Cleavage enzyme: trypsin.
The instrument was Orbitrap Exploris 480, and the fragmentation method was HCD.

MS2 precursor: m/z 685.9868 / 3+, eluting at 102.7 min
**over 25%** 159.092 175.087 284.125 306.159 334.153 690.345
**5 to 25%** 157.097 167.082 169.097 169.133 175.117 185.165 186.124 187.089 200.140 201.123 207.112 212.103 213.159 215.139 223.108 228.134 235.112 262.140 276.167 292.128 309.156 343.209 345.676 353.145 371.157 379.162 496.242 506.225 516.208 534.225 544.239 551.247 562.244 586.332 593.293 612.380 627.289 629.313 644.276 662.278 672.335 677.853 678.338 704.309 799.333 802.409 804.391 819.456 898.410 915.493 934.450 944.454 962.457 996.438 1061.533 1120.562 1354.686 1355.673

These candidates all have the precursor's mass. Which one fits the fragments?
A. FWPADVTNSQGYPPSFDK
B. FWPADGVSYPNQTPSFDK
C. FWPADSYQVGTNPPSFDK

C

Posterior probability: 99%
Annotated peaks:
m/z 159.092: Imm-W
m/z 262.140: y2
m/z 284.125: int. PAD
m/z 306.159: a2
m/z 309.156: int. NPP
m/z 334.153: b2
m/z 345.676: y6^2+
m/z 371.157: int. PADS
m/z 379.162: int. SYQ
m/z 496.242: y4
m/z 544.239: int. PPSFD
m/z 593.293: y5
m/z 662.278: int. PADSYQ
m/z 672.335: y6-18
m/z 690.345: y6
m/z 704.309: b6
m/z 804.391: y7
m/z 944.454: y9-18
m/z 962.457: y9
m/z 1061.533: y10